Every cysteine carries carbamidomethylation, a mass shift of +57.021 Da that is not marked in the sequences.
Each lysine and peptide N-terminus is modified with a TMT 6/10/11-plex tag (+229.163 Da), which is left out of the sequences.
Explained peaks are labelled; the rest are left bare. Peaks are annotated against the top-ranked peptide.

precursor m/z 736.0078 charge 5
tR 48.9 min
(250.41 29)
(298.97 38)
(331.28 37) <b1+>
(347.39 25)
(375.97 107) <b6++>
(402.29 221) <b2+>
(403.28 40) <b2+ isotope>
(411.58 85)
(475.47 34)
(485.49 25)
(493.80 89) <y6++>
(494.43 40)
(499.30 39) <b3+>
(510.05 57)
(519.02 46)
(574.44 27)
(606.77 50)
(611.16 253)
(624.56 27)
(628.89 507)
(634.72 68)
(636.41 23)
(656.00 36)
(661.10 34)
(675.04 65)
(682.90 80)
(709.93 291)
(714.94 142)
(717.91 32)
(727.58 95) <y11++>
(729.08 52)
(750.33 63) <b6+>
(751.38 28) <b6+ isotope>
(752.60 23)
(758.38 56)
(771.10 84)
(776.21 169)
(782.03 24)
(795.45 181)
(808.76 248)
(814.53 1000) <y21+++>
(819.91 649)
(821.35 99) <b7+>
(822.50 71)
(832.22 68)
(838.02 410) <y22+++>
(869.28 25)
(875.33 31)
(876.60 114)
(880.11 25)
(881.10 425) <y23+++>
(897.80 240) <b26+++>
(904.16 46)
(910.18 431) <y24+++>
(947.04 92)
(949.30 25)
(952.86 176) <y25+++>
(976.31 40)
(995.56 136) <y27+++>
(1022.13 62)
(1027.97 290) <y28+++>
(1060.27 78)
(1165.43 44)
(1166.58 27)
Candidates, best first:
1) TAPPPGAQSEAPAGSARPPRPGALPEQTKPQR (prob. 0.99)
Modified residues: only the fixed ones
Precursor mass error: +0.4 ppm
Explained intensity: 48%
Backbone bonds with an ion: 13 of 31
Source protein: Polyadenylate-binding protein-interacting protein 1 (Paip1, F6Y616)
Protein positions: 69-100
Measured neutral mass: 3675.003 Da

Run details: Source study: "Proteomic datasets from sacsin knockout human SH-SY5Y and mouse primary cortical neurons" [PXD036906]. The sample comes from Mus musculus. Digestion protease: trypsin. Note that fragmentation was by CID. Fragment m/z values are accurate only to about 0.5.